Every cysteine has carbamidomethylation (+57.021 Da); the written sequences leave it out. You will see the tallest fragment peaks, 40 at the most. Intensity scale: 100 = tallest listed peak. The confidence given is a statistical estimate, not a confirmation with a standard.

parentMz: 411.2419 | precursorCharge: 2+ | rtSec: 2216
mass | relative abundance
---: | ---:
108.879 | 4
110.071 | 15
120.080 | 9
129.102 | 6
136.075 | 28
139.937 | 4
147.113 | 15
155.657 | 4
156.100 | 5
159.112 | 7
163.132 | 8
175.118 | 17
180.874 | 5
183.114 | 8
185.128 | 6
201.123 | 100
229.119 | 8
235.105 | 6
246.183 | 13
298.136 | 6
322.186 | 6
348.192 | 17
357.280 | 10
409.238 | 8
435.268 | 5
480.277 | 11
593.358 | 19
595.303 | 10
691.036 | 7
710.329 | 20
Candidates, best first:
#1 DIIAYVK	confident, 99%
Chemical formula: C39H64N8O11
Theoretical neutral mass: 820.4695 Da
Error: -0.3 ppm
Intensity explained: 62%
Bond coverage: 5 of 6
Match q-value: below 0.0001
Source protein: Cytochrome bc1 complex cytochrome c subunit (qcrC, P9WP35)
Location: 230-236
Measured neutral mass: 820.469 Da
Identified fragments: 147.113 is y1 | 246.183 is y2 | 409.238 is y3 | 480.277 is y4 | 593.358 is y5 | 229.119 is b2 | 129.102 is y1-H2O | 201.123 is a2 | 185.128 is internal IA | 235.105 is internal AY | 348.192 is internal IAY | 136.075 is imm Y

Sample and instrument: Species: Mycobacterium tuberculosis. Sample details: material: cells; medium: Middlebrook 7H9 with OADC; extract: whole-cell lysate, in-gel trypsin digest. The proteins underwent trypsin digestion. Which instrument? Q Exactive.